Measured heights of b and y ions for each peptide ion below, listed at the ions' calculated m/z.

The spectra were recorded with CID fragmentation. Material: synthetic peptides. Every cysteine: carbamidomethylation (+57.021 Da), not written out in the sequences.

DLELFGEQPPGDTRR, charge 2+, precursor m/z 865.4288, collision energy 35
<p m="331.220" h="1"/> "y2"
<p m="358.161" h="4"/> "b3"
<p m="399.714" h="1"/> "y7^2"
<p m="432.268" h="27"/> "y3"
<p m="463.744" h="2"/> "y8^2"
<p m="471.245" h="4"/> "b4"
<p m="528.265" h="1"/> "y9^2"
<p m="547.295" h="1"/> "y4"
<p m="556.776" h="3"/> "y10^2"
<p m="604.316" h="1"/> "y5"
<p m="618.313" h="4"/> "b5"
<p m="630.310" h="4"/> "y11^2"
<p m="675.335" h="2"/> "b6"
<p m="686.852" h="23"/> "y12^2"
<p m="701.369" h="2"/> "y6"
<p m="751.373" h="4"/> "y13^2"
<p m="778.373" h="1"/> "b14^2"
<p m="798.422" h="11"/> "y7"
<p m="804.377" h="7"/> "b7"
<p m="807.915" h="100"/> "y14^2"
<p m="926.480" h="5"/> "y8"
<p m="932.436" h="9"/> "b8"
<p m="1029.489" h="1"/> "b9"
<p m="1055.523" h="1"/> "y9"
<p m="1112.544" h="2"/> "y10"
<p m="1126.542" h="1"/> "b10"
<p m="1183.563" h="2"/> "b11"
<p m="1259.613" h="1"/> "y11"
<p m="1298.590" h="3"/> "b12"
<p m="1372.697" h="1"/> "y12"
<p m="1399.638" h="1"/> "b13"
<p m="1501.739" h="1"/> "y13"
<p m="1555.739" h="3"/> "b14"

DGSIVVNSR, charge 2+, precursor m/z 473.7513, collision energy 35
<p m="173.056" h="5"/> "b2"
<p m="175.119" h="5"/> "y1"
<p m="238.135" h="1"/> "y4^2"
<p m="260.088" h="17"/> "b3"
<p m="262.151" h="37"/> "y2"
<p m="287.669" h="1"/> "y5^2"
<p m="344.211" h="4"/> "y6^2"
<p m="373.172" h="52"/> "b4"
<p m="376.194" h="31"/> "y3"
<p m="387.727" h="4"/> "y7^2"
<p m="416.238" h="3"/> "y8^2"
<p m="571.309" h="26"/> "b6"
<p m="574.331" h="100"/> "y5"
<p m="685.352" h="3"/> "b7"
<p m="687.415" h="13"/> "y6"
<p m="772.384" h="2"/> "b8"
<p m="774.447" h="3"/> "y7"
<p m="831.468" h="1"/> "y8"

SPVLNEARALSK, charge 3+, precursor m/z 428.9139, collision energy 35
<p m="147.113" h="1"/> "y1"
<p m="185.092" h="15"/> "b2"
<p m="209.637" h="1"/> "y4^2"
<p m="234.145" h="1"/> "y2"
<p m="284.160" h="10"/> "b3"
<p m="287.687" h="1"/> "y5^2"
<p m="323.206" h="37"/> "y6^2"
<p m="347.229" h="1"/> "y3"
<p m="387.727" h="3"/> "y7^2"
<p m="397.245" h="5"/> "b4"
<p m="418.266" h="1"/> "y4"
<p m="434.238" h="1"/> "b8^2"
<p m="444.749" h="38"/> "y8^2"
<p m="469.756" h="2"/> "b9^2"
<p m="501.291" h="72"/> "y9^2"
<p m="511.287" h="1"/> "b5"
<p m="526.298" h="2"/> "b10^2"
<p m="550.825" h="100"/> "y10^2"
<p m="569.814" h="4"/> "b11^2"
<p m="574.367" h="1"/> "y5"
<p m="599.351" h="15"/> "y11^2"
<p m="640.330" h="7"/> "b6"
<p m="645.404" h="1"/> "y6"
<p m="711.367" h="1"/> "b7"
<p m="774.447" h="1"/> "y7"
<p m="867.468" h="1"/> "b8"
<p m="888.490" h="1"/> "y8"
<p m="938.505" h="1"/> "b9"
<p m="1051.589" h="1"/> "b10"

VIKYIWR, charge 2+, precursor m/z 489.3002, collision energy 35
<p m="175.119" h="2"/> "y1"
<p m="213.160" h="9"/> "b2"
<p m="319.176" h="1"/> "y4^2"
<p m="341.255" h="4"/> "b3"
<p m="361.198" h="10"/> "y2"
<p m="383.224" h="100"/> "y5^2"
<p m="402.244" h="1"/> "b6^2"
<p m="439.766" h="20"/> "y6^2"
<p m="474.282" h="24"/> "y3"
<p m="504.318" h="11"/> "b4"
<p m="617.402" h="4"/> "b5"
<p m="637.346" h="83"/> "y4"
<p m="765.441" h="72"/> "y5"
<p m="803.481" h="2"/> "b6"
<p m="878.525" h="2"/> "y6"

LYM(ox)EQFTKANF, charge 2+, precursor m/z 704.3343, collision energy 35
<p m="277.155" h="6"/> "b2"
<p m="280.129" h="12"/> "y2"
<p m="351.166" h="9"/> "y3"
<p m="364.192" h="1"/> "y6^2"
<p m="424.190" h="7"/> "b3"
<p m="428.222" h="1"/> "y7^2"
<p m="479.261" h="22"/> "y4"
<p m="529.255" h="6"/> "b8^2"
<p m="553.233" h="7"/> "b4"
<p m="564.773" h="19"/> "b9^2"
<p m="566.261" h="20"/> "y9^2"
<p m="580.309" h="23"/> "y5"
<p m="621.795" h="100"/> "b10^2"
<p m="647.792" h="5"/> "y10^2"
<p m="681.291" h="51"/> "b5"
<p m="727.377" h="23"/> "y6"
<p m="828.360" h="20"/> "b6"
<p m="855.436" h="8"/> "y7"
<p m="929.407" h="26"/> "b7"
<p m="984.479" h="15"/> "y8"
<p m="1057.502" h="22"/> "b8"
<p m="1128.539" h="42"/> "b9"
<p m="1131.514" h="10"/> "y9"
<p m="1242.582" h="4"/> "b10"
<p m="1294.577" h="1"/> "y10"

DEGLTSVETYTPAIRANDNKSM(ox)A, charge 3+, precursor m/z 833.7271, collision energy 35
<p m="237.090" h="1"/> "y2"
<p m="245.077" h="2"/> "b2"
<p m="302.098" h="9"/> "b3"
<p m="324.122" h="1"/> "y3"
<p m="341.147" h="1"/> "y6^2"
<p m="398.169" h="1"/> "y7^2"
<p m="415.182" h="6"/> "b4"
<p m="452.217" h="1"/> "y4"
<p m="511.738" h="3"/> "y9^2"
<p m="516.230" h="6"/> "b5"
<p m="566.260" h="5"/> "y5"
<p m="568.280" h="2"/> "y10^2"
<p m="603.262" h="3"/> "b6"
<p m="652.325" h="25"/> "y12^2"
<p m="681.287" h="1"/> "y6"
<p m="702.849" h="24"/> "y13^2"
<p m="784.380" h="15"/> "y14^2"
<p m="795.330" h="10"/> "y7"
<p m="817.407" h="4"/> "b15^2"
<p m="866.367" h="1"/> "y8"
<p m="899.425" h="91"/> "y16^2"
<p m="909.947" h="1"/> "b17^2"
<p m="932.421" h="3"/> "b9"
<p m="948.960" h="29"/> "y17^2"
<p m="967.461" h="2"/> "b18^2"
<p m="992.476" h="59"/> "y18^2"
<p m="1022.468" h="1"/> "y9"
<p m="1024.482" h="3"/> "b19^2"
<p m="1043.000" h="100"/> "y19^2"
<p m="1088.529" h="1"/> "b20^2"
<p m="1095.484" h="3"/> "b10"
<p m="1128.052" h="17"/> "y21^2"
<p m="1132.046" h="1"/> "b21^2"
<p m="1192.574" h="1"/> "y22^2"
<p m="1196.532" h="3"/> "b11"
<p m="1205.563" h="1"/> "b22^2"
<p m="1206.590" h="1"/> "y11"
<p m="1293.584" h="1"/> "b12"
<p m="1303.642" h="1"/> "y12"
<p m="1364.622" h="1"/> "b13"
<p m="1404.690" h="1"/> "y13"
<p m="1477.706" h="1"/> "b14"
<p m="1633.807" h="1"/> "b15"
<p m="1704.844" h="1"/> "b16"

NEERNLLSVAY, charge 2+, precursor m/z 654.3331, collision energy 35
<p m="182.081" h="1"/> "y1"
<p m="244.093" h="1"/> "b2"
<p m="253.118" h="25"/> "y2"
<p m="322.143" h="1"/> "b5^2"
<p m="352.187" h="4"/> "y3"
<p m="373.135" h="1"/> "b3"
<p m="378.685" h="1"/> "b6^2"
<p m="435.227" h="2"/> "b7^2"
<p m="439.219" h="14"/> "y4"
<p m="468.269" h="1"/> "y8^2"
<p m="478.743" h="7"/> "b8^2"
<p m="528.278" h="36"/> "b9^2"
<p m="532.790" h="3"/> "y9^2"
<p m="552.303" h="5"/> "y5"
<p m="563.796" h="100"/> "b10^2"
<p m="597.312" h="1"/> "y10^2"
<p m="643.279" h="1"/> "b5"
<p m="665.387" h="1"/> "y6"
<p m="756.363" h="9"/> "b6"
<p m="779.430" h="1"/> "y7"
<p m="869.448" h="42"/> "b7"
<p m="935.531" h="1"/> "y8"
<p m="956.480" h="15"/> "b8"
<p m="1055.548" h="48"/> "b9"
<p m="1064.573" h="2"/> "y9"
<p m="1126.585" h="6"/> "b10"
<p m="1193.616" h="1"/> "y10"

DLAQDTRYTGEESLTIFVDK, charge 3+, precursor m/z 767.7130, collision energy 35
<p m="229.118" h="6"/> "b2"
<p m="262.140" h="25"/> "y2"
<p m="300.155" h="16"/> "b3"
<p m="311.184" h="7"/> "y5^2"
<p m="361.208" h="15"/> "y3"
<p m="418.250" h="6"/> "y7^2"
<p m="428.214" h="12"/> "b4"
<p m="482.230" h="14"/> "b8^2"
<p m="508.277" h="71"/> "y4"
<p m="526.287" h="20"/> "y9^2"
<p m="532.754" h="27"/> "b9^2"
<p m="543.241" h="16"/> "b5"
<p m="561.265" h="26"/> "b10^2"
<p m="619.319" h="27"/> "y11^2"
<p m="621.361" h="76"/> "y5"
<p m="625.786" h="35"/> "b11^2"
<p m="644.289" h="36"/> "b6"
<p m="669.843" h="39"/> "y12^2"
<p m="690.307" h="100"/> "b12^2"
<p m="722.408" h="98"/> "y6"
<p m="733.823" h="74"/> "b13^2"
<p m="751.375" h="71"/> "y13^2"
<p m="790.365" h="26"/> "b14^2"
<p m="800.390" h="24"/> "b7"
<p m="829.425" h="10"/> "y14^2"
<p m="835.492" h="73"/> "y7"
<p m="840.889" h="30"/> "b15^2"
<p m="879.949" h="49"/> "y15^2"
<p m="897.431" h="50"/> "b16^2"
<p m="922.524" h="66"/> "y8"
<p m="937.463" h="76"/> "y16^2"
<p m="963.453" h="49"/> "b8"
<p m="970.965" h="32"/> "b17^2"
<p m="1001.492" h="32"/> "y17^2"
<p m="1020.500" h="64"/> "b18^2"
<p m="1037.010" h="38"/> "y18^2"
<p m="1051.567" h="37"/> "y9"
<p m="1064.501" h="35"/> "b9"
<p m="1078.013" h="39"/> "b19^2"
<p m="1093.552" h="15"/> "y19^2"
<p m="1121.522" h="19"/> "b10"
<p m="1180.610" h="11"/> "y10"
<p m="1237.631" h="18"/> "y11"
<p m="1250.565" h="13"/> "b11"